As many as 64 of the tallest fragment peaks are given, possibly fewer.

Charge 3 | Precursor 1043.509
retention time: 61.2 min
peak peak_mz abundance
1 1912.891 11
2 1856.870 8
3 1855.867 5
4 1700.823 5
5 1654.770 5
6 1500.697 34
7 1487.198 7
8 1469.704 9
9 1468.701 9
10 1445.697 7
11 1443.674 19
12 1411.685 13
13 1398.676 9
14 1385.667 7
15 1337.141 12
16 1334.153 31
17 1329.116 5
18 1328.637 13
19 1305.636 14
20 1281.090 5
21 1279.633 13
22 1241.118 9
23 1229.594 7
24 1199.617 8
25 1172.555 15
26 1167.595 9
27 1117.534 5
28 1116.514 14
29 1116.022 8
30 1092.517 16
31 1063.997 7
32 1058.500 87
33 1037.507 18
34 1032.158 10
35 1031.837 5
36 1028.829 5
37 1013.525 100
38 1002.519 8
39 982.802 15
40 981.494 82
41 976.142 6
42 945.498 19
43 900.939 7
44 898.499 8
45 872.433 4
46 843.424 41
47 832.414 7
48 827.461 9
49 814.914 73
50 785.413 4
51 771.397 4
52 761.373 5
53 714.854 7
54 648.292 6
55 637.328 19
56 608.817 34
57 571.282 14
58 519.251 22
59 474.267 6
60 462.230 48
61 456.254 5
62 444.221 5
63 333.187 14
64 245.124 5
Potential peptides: unknown

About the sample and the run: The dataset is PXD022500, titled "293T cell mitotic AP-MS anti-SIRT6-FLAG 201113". The sample under study is from Homo sapiens. Conditions of this sample: strain: HEK293T; material: cells; treatment: paclitaxel (mitotic arrest); time: mitosis; medium: DMEM with 10% fetal bovine serum; extract: anti-FLAG immunoprecipitation, in-gel digest. Peptides were produced with trypsin as the protease. Acquisition details: instrument Q Exactive HF, fragmentation HCD.